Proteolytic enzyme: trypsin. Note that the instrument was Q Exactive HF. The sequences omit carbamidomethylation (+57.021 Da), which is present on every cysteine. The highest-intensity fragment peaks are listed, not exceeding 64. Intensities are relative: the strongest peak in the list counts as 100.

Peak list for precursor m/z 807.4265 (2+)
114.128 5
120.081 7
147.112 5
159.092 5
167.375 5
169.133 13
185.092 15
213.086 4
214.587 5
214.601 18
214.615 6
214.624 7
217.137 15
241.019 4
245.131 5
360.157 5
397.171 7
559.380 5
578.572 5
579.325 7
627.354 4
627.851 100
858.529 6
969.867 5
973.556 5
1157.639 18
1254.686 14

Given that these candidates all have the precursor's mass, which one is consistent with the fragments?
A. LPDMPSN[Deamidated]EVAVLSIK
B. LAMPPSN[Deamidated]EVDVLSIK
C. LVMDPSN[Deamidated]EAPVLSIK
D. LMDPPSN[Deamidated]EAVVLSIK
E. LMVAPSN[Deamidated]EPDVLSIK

Candidate D: LMDPPSN[Deamidated]EAVVLSIK.

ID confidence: 98%
Fragment assignments: 147.112: y1, 559.380: y5, 858.529: y8, 973.556: y9, 1157.639: y11, 579.325: y11^2+, 1254.686: y12, 627.851: y12^2+, 245.131: b2, 360.157: b3, 217.137: a2, 185.092: int. PS, 213.086: int. DP, 397.171: int. DPPS